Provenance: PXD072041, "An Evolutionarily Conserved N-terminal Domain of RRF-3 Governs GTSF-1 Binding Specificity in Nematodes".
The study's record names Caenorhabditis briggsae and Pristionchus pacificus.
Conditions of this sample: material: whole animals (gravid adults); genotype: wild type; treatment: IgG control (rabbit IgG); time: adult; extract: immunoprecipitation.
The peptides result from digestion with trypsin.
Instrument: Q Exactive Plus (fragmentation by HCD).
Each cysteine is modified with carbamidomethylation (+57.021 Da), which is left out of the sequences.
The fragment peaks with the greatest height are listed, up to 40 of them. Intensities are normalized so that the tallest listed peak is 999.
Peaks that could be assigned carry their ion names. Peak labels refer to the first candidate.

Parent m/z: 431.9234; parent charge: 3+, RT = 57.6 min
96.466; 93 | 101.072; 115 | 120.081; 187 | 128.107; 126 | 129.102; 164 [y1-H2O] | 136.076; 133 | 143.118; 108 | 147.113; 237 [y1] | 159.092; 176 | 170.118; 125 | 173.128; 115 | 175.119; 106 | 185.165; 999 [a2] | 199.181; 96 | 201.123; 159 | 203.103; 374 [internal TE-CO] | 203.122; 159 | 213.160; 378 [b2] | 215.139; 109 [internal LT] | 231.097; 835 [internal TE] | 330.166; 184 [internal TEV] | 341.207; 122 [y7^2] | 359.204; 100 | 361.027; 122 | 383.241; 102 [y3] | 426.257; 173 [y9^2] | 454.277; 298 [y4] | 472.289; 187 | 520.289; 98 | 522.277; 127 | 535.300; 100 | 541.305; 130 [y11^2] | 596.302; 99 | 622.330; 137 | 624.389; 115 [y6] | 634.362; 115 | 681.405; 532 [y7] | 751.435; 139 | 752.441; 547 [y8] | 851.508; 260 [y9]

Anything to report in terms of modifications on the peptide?
Modifications to report: none.

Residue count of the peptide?
13 residues in total.

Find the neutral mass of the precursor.
Multiplying (m/z − 1.00728) by 3 gives a neutral mass of 1292.748 Da.

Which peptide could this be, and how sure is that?
1) VLTEVAGGIAHVK: almost certain, 99%

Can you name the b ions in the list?
b2.